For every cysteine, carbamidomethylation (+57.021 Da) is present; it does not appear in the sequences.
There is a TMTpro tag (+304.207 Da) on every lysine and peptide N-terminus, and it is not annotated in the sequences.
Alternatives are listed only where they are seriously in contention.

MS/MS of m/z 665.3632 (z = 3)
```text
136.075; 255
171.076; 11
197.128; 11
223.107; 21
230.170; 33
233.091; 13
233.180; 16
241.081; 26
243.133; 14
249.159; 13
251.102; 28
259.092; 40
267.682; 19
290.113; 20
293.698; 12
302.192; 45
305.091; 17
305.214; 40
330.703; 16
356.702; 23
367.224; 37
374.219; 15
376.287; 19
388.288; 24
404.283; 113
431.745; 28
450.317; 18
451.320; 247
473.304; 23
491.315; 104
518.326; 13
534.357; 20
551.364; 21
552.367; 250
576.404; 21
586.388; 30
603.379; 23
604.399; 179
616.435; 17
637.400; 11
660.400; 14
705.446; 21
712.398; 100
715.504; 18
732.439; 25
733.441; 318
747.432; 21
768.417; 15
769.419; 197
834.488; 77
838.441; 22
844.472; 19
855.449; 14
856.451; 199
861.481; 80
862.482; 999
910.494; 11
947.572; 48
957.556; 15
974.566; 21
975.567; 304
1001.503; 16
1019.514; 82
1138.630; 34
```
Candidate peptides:
* VSLEEIYSGCTK: 0.99
Formula: C75[13C]14H146N16[15N]4O28S | Mass error: -0.5 ppm | Matched intensity: 87% | Bonds covered: 11 of 11 | Measured neutral mass: 1993.068 Da
Annotation:
451.32 → y1
552.37 → y2
712.40 → y3
356.70 → y3++
769.42 → y4
856.45 → y5
1019.51 → y6
404.28 → b1
491.32 → b2
604.40 → b3
733.44 → b4
862.48 → b5
975.57 → b6
1138.63 → b7
534.36 → y2-H2O
267.68 → y2-H2O++
838.44 → y5-H2O
1001.50 → y6-H2O
473.30 → b2-H2O
586.39 → b3-H2O
844.47 → b5-H2O
957.56 → b6-H2O
376.29 → a1
576.40 → a3
705.45 → a4
834.49 → a5
947.57 → a6
223.11 → internal YS-CO
233.09 → internal YS-H2O
241.08 → internal EE-H2O
243.13 → internal LE
251.10 → internal YS
259.09 → internal EE
305.09 → internal SGC
136.08 → Y immonium
305.21 → cleaved tag

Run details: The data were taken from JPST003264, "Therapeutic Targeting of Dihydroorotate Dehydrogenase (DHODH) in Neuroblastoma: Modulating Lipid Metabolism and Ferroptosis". Origin (species): Homo sapiens. The sample: strain: SK-N-BE(2)C; material: cells; medium: DMEM with 10% fetal bovine serum; mixed conditions: Regorafenib vs DMSO vehicle, DHODH shRNA knockdown vs LacZ control; fraction: fraction 7. Digestion of the proteins employed trypsin. Fragmentation by HCD; spectra measured on Orbitrap Fusion Lumos.